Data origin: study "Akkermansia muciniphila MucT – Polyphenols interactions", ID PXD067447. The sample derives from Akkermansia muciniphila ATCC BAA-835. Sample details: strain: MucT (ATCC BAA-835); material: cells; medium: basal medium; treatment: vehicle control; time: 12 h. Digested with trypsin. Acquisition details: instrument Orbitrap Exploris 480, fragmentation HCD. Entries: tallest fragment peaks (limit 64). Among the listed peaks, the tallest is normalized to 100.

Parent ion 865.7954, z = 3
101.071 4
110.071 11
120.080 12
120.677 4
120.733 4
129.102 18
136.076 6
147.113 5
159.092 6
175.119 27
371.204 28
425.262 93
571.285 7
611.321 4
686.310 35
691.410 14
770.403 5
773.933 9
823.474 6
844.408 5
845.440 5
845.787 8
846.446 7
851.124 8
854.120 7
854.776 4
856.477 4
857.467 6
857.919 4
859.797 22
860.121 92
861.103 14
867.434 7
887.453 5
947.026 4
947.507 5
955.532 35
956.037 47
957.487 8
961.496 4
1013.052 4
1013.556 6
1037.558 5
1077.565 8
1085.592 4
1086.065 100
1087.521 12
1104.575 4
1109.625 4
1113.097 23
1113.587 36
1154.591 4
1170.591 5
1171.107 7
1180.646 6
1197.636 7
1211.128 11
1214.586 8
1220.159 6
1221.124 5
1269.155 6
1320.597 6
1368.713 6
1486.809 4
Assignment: RVDAEDGTLQEAIAFRVIADHLR - near certain
Modifications: none | Chemical formula: C112H183N35O36 | Error: +3.0 ppm | Explained intensity: 71% | Bond coverage: 12 of 22 | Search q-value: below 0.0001 | From protein: Alanine--tRNA ligase (alaS, B2UKT4) | Location: 299-321 | Measured neutral mass: 2594.364 Da
Annotation:
101.071  immonium Q
110.071  immonium H
120.080  b2-17^2+
175.119  y1
371.204  b3
425.262  y3
571.285  b5
611.321  y5
686.310  b6
691.410  y12^2+
823.474  y7
859.797  precursor-18^3+
860.121  precursor-17^3+
947.026  y17-17^2+
955.532  y17^2+
956.037  y17^2+ isotope
1013.052  y18^2+
1013.556  y18^2+ isotope
1077.565  y19^2+
1086.065  b20^2+
1104.575  y20-17^2+
1109.625  y9-17
1113.097  y20^2+
1154.591  b21^2+
1170.591  y21^2+
1180.646  y10-17
1211.128  b22^2+
1214.586  b11
1220.159  y22^2+